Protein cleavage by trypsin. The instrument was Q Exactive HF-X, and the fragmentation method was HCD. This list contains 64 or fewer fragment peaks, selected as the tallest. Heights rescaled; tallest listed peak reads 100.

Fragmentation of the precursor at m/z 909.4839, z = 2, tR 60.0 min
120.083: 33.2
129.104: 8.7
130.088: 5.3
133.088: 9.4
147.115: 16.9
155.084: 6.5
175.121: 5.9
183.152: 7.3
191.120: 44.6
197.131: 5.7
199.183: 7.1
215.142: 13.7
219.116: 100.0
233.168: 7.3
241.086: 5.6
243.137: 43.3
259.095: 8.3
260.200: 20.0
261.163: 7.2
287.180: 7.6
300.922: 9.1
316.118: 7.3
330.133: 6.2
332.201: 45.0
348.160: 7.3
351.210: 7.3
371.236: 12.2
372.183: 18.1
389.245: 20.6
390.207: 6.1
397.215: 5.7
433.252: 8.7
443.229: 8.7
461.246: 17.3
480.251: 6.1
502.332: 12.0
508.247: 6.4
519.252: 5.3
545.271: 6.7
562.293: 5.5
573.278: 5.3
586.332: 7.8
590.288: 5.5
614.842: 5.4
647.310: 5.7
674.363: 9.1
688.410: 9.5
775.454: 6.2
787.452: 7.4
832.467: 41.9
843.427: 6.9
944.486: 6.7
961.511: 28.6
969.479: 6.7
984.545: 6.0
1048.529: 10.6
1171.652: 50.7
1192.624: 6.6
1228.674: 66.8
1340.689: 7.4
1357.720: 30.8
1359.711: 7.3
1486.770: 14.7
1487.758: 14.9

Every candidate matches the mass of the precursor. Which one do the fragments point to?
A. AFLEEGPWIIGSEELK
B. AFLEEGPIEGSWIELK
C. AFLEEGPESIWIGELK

B
b and y ions that find a matching peak: 14 for A, 18 for B and 14 for C.

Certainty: 0.99
Marked peaks:
219.116	b2
1228.674	y11
1171.652	y10
332.201	b3
191.120	a2
243.137	internal LE
832.467	y7
120.083	immonium F
1357.720	y12
961.511	y8
389.245	y3
260.200	y2
372.183	internal LEE
461.246	b4
147.115	y1
1486.770	y13
215.142	internal LE-CO
371.236	y3-H2O
502.332	y4
688.410	y5
129.104	y1-H2O
433.252	a4
259.095	internal EE
586.332	y10++
1340.689	y12-NH3
233.168	internal FL-CO
316.118	internal EEG
261.163	internal FL
944.486	y8-NH3
155.084	internal GP
390.207	internal FLE
397.215	internal EGPI
647.310	b6
241.086	internal EE-H2O
562.293	a5
590.288	b5
614.842	y11++
130.088	y1-NH3
519.252	internal FLEE